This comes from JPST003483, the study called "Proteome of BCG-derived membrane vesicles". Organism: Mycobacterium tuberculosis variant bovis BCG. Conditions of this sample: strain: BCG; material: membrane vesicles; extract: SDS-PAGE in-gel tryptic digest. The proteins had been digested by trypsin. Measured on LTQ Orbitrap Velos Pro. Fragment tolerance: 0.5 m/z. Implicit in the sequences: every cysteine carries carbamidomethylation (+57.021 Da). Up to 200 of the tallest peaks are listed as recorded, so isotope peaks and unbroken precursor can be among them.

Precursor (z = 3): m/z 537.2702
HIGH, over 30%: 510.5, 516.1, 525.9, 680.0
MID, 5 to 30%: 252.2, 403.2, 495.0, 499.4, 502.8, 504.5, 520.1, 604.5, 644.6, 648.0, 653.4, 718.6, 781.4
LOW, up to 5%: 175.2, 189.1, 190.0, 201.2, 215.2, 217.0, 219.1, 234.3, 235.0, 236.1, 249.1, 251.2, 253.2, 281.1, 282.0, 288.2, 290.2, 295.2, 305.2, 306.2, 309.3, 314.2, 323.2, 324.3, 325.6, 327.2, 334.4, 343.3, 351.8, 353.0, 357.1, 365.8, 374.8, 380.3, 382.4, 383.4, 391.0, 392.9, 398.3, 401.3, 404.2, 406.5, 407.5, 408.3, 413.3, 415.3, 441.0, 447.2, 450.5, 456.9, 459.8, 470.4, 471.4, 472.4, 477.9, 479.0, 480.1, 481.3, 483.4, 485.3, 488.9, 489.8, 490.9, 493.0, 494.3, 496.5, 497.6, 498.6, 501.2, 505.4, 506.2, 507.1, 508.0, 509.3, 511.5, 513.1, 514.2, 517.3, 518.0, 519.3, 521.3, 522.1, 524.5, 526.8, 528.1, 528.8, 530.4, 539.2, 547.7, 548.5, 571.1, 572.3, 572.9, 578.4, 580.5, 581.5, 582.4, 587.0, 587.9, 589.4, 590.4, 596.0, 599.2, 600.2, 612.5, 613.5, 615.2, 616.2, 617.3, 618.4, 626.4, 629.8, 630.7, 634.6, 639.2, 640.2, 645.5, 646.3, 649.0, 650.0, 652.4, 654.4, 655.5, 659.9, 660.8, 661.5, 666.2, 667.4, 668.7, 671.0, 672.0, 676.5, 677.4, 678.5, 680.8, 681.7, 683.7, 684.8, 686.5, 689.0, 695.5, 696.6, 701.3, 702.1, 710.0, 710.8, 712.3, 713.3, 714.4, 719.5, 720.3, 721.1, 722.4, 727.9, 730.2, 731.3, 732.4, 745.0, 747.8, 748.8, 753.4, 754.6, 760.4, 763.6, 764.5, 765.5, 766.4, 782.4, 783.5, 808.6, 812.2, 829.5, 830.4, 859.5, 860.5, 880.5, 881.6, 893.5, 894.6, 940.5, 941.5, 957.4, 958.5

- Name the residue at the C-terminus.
  Arginine (R).

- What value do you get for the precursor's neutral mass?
  1608.789 Da, which is the difference m/z − 1.00728 multiplied by 3.

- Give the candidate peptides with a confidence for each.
  NHAM(+15.99)M(+15.99)LVQHLLDR (confidence 99%)

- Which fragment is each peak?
  175.2 → y1
403.2 → y3
516.1 → y4
653.4 → y5
327.2 → y5(2+)
781.4 → y6
680.0 → y11(2+)
252.2 → b2
730.2 → b6
829.5 → b7
604.5 → b10(2+)
718.6 → b12(2+)
499.4 → y12(3+) or y4-17
404.2 → y3 iso1
517.3 → y4 iso1
654.4 → y5 iso1
731.3 → b6 iso1
782.4 → y6 iso1
830.4 → b7 iso1

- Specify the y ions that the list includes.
  y1, y3, y4, y5, y6 and y11.

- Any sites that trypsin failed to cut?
  There are none.